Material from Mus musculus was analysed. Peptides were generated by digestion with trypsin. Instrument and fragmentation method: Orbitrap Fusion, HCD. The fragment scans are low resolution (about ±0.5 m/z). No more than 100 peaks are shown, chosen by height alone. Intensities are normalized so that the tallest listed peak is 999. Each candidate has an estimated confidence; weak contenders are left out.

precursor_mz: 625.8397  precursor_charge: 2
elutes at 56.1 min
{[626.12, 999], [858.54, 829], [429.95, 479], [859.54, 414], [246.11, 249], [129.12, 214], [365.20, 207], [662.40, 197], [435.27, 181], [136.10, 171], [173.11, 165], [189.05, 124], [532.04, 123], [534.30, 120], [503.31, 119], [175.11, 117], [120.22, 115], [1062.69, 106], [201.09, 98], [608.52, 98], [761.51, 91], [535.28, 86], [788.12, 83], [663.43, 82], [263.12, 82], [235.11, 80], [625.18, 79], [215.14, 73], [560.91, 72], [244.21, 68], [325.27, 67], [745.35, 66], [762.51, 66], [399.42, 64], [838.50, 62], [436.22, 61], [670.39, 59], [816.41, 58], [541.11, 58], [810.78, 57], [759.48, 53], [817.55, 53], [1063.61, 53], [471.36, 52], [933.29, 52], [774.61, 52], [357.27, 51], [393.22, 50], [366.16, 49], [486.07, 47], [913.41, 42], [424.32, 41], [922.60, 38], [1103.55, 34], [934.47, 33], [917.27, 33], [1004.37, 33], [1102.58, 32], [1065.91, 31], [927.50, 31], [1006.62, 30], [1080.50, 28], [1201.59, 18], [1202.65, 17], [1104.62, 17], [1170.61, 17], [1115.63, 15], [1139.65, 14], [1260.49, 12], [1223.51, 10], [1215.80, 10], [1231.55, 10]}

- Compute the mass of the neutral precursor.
  By the relation M = (m/z − 1.00728) × 2, M is 1249.665 Da.

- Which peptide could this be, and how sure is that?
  {"GMGFPVKVPYR": "99%"}

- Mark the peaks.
  imm. F: 120.22
imm. Y: 136.10
y1: 175.11
b2: 189.05
b3: 246.11
a4: 365.20
b4: 393.22
y7²⁺: 429.95
y3: 435.27
y3+i: 436.22
y8²⁺: 503.31
y9²⁺: 532.04
y4: 534.30
y5: 662.40
y5+i: 663.43
y6: 761.51
b8: 816.41
y7: 858.54
y7+i: 859.54
b9: 913.41
y9: 1062.69
y9+i: 1063.61

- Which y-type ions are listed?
  y1, y3, y4, y5, y6, y7, y8 and y9.

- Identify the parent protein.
  General transcription factor II-I (Gtf2i, Q9ESZ8), residues 885 to 895.

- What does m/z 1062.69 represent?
  Peak at m/z 1062.69, assigned y9: the last 9 residues (GFPVKVPYR), charge 1+.

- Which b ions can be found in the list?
  b2, b3, b4, b8 and b9.